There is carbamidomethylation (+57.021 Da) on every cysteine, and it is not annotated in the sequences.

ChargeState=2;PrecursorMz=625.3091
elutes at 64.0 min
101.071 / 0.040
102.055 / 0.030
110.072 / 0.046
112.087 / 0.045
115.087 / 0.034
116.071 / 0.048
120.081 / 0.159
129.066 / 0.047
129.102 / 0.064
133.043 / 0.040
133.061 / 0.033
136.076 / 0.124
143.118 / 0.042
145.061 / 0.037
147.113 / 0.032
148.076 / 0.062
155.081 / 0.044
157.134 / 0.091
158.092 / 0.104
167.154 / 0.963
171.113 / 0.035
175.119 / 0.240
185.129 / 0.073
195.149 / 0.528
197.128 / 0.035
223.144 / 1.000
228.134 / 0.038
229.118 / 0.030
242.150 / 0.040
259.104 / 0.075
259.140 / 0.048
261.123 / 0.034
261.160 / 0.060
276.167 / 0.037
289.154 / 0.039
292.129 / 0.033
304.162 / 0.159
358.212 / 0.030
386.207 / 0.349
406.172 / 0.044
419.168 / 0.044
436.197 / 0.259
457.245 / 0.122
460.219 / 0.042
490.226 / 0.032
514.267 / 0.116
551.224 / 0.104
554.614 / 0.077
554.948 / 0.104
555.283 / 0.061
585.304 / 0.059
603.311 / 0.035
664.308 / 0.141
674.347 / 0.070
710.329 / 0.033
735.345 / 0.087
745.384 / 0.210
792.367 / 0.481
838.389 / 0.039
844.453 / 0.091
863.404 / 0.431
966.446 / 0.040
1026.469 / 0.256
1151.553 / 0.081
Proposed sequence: SGNFVAAIADER
Estimated probability: 0.90
PTMs: none
Calculated mass: 1248.6099 Da
Error: -5.0 ppm
Backbone bonds with an ion: 9 of 11
Neutral mass: 1248.604 Da
Stretches of unproven order: S1-G2, A9-D10
Fragment assignments:
101.071 / 0.040 = none
102.055 / 0.030 = immonium E
110.072 / 0.046 = none
112.087 / 0.045 = immonium R-NH3
115.087 / 0.034 = none
116.071 / 0.048 = none
120.081 / 0.159 = immonium F
129.066 / 0.047 = none
129.102 / 0.064 = none
133.043 / 0.040 = none
133.061 / 0.033 = none
136.076 / 0.124 = none
143.118 / 0.042 = none
145.061 / 0.037 = b2
147.113 / 0.032 = none
148.076 / 0.062 = none
155.081 / 0.044 = none
157.134 / 0.091 = none
158.092 / 0.104 = y1-NH3
167.154 / 0.963 = none
171.113 / 0.035 = none
175.119 / 0.240 = y1
185.129 / 0.073 = none
195.149 / 0.528 = none
197.128 / 0.035 = none
223.144 / 1.000 = none
228.134 / 0.038 = none
229.118 / 0.030 = none
242.150 / 0.040 = none
259.104 / 0.075 = b3
259.140 / 0.048 = none
261.123 / 0.034 = none
261.160 / 0.060 = none
276.167 / 0.037 = none
289.154 / 0.039 = none
292.129 / 0.033 = none
304.162 / 0.159 = y2
358.212 / 0.030 = none
386.207 / 0.349 = none
406.172 / 0.044 = b4
419.168 / 0.044 = none
436.197 / 0.259 = none
457.245 / 0.122 = none
460.219 / 0.042 = none
490.226 / 0.032 = y4
514.267 / 0.116 = none
551.224 / 0.104 = none
554.614 / 0.077 = none
554.948 / 0.104 = none
555.283 / 0.061 = none
585.304 / 0.059 = y5-H2O
603.311 / 0.035 = y5
664.308 / 0.141 = none
674.347 / 0.070 = y6
710.329 / 0.033 = none
735.345 / 0.087 = none
745.384 / 0.210 = y7
792.367 / 0.481 = none
838.389 / 0.039 = none
844.453 / 0.091 = y8
863.404 / 0.431 = none
966.446 / 0.040 = none
1026.469 / 0.256 = none
1151.553 / 0.081 = none

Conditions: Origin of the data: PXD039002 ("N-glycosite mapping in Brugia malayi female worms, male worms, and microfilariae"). The sample was sourced from Brugia malayi. Experimental condition: material: microfilariae; time: microfilariae; treatment: PNGase F deglycosylation in 18O water; extract: total tryptic peptides (no enrichment). Digestion enzyme: trypsin. Instrument = Q Exactive; fragmentation = HCD.